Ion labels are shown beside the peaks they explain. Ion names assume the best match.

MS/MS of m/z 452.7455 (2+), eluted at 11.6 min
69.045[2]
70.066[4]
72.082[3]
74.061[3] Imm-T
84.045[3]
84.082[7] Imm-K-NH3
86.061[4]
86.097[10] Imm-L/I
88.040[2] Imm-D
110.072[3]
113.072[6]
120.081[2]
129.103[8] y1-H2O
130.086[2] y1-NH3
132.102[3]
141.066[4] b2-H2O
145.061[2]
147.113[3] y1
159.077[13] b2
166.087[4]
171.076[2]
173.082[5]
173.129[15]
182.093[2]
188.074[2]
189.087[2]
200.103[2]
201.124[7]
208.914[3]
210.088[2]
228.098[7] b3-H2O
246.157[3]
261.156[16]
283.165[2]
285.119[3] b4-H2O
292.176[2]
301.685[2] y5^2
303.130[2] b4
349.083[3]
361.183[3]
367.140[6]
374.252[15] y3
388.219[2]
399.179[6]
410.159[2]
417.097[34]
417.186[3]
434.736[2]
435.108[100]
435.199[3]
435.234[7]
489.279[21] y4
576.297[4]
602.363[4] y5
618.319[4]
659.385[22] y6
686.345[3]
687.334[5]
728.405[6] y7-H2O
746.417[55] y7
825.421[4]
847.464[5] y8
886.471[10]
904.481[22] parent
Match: GTSGIDARK - very high, 99%
Precursor error: -1.0 ppm
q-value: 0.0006
Source protein: V-type proton ATPase subunit B, kidney isoform (ATP6V1B1, P15313)
Protein positions: 95-103
Taxon: Homo sapiens
Residues whose order the peaks leave open: A7-R8

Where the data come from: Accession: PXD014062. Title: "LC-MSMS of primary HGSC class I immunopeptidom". The origin of the sample is Homo sapiens. Experimental condition: material: ovarian tumor tissue; clinical group: high-grade serous ovarian carcinoma; extract: MHC class I immunoprecipitated peptides (W6/32). No digest: the peptides were measured without adding a protease. The peptides were measured on Q Exactive HF.